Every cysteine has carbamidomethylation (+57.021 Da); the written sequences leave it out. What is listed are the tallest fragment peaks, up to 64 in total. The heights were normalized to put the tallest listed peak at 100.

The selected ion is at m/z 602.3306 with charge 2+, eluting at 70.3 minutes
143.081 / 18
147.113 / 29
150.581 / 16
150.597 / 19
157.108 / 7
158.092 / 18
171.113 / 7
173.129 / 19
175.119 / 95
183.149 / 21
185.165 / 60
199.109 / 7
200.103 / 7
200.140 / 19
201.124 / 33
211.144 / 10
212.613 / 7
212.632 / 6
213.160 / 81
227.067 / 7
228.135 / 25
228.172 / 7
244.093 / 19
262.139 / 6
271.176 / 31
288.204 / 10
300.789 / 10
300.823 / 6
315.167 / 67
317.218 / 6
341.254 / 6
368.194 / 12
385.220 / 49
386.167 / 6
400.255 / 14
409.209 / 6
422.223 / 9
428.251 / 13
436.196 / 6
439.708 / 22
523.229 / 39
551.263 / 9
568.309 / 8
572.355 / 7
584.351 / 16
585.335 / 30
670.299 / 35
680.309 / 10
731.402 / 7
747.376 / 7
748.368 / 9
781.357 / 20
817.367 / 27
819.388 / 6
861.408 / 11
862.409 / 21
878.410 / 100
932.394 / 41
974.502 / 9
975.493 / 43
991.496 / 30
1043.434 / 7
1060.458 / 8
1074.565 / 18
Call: LVLPTEESTSK - 90%
Modified residues: none | Chemical formula: C52H90N12O20 | Theoretical neutral mass: 1202.6394 Da | Mass error: +6.0 ppm | Precursor neutral mass: 1202.647 Da | Order taken from the database: L1-V2, S8-S10
Fragment annotation:
878.410 y8+
213.160 b2+
185.165 a2+
991.496 y9+
147.113 y1+
439.708 y8++
781.357 y7+
680.309 y6+
422.223 y4+
551.263 y5+
Probably mixed in: AAQDFFSTCR, 2+, precursor 601.77. Ions: b2+ 143.081, y1+ 175.119, b4+ 386.167, y3+ 436.196, y4+ 523.229, y5+ 670.299, y6+ 817.367, y7+ 932.394

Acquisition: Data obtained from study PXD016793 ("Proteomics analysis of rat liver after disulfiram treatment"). The specimen is from Rattus norvegicus. Sample details: strain: Sprague-Dawley; material: liver; treatment: disulfiram; dose: 100 mg/kg body weight; medium: standard diet; time: 12 weeks. The protease used was trypsin. Tandem mass spectra were obtained on Q Exactive by means of HCD fragmentation.